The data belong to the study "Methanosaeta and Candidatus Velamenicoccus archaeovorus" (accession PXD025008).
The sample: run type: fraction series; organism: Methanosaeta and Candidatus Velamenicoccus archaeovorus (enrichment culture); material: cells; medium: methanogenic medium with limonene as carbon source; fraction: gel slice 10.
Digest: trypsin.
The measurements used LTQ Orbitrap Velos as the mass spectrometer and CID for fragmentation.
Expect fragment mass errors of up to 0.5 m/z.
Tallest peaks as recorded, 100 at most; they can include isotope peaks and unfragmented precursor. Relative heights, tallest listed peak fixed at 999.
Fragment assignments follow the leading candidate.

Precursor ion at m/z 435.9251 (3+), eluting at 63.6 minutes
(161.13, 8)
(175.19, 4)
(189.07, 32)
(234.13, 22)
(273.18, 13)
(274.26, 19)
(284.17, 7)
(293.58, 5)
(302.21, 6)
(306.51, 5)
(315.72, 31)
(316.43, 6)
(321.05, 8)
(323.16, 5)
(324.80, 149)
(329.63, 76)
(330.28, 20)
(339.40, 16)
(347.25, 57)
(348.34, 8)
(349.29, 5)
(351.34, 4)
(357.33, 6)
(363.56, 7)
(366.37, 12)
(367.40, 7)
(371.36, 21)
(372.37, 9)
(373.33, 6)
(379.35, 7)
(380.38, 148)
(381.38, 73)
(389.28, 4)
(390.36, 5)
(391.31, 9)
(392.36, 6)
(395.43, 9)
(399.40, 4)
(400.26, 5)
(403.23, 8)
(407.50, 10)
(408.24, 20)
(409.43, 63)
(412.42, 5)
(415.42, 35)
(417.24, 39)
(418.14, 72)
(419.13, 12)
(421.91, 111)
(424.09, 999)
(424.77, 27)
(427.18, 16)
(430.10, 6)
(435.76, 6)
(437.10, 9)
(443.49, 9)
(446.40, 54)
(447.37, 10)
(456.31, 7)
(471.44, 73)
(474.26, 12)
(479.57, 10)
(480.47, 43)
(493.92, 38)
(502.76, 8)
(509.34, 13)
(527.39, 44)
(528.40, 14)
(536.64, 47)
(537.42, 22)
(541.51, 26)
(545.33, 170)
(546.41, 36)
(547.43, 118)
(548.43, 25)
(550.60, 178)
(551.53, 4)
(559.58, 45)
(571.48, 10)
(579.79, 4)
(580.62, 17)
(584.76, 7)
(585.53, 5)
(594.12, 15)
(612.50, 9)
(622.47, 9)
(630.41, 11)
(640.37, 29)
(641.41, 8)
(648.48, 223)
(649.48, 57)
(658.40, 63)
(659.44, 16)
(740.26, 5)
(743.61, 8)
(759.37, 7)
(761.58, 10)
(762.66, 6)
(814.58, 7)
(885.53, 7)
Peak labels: y2 +SK = 234.13 | y3 +L = 347.25 | y4 +V = 446.40 | y5 +T = 547.43 | y6 +T = 648.48 | y6++ = 324.80 | y11++ = 559.58 | b2 +TS = 189.07 | b6 = 545.33 | b7 +I = 658.40 | b8++ +T = 380.38 | b10++ +TV = 480.47 | y6-H2O++ = 315.72 | y11-H2O++ = 550.60 | b7-H2O = 640.37 | b8-H2O++ = 371.36 | b9-H2O++ = 421.91 | b10-H2O++ = 471.44 | y4 13C = 447.37 | b6 13C = 546.41 | y5 13C = 548.43 | b7-H2O 13C = 641.41 | y6 13C = 649.48 | b7 13C = 659.44
Top hit: TSLTAAITTVLSK
Estimated confidence: high
Other contenders: none close
Mods: none; Calculated mass: 1304.7551 Da; Mass error: -1.3 ppm; Bonds covered: 7 of 12; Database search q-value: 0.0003; Order taken from the database: T1-S2, L3-A6, S12-K13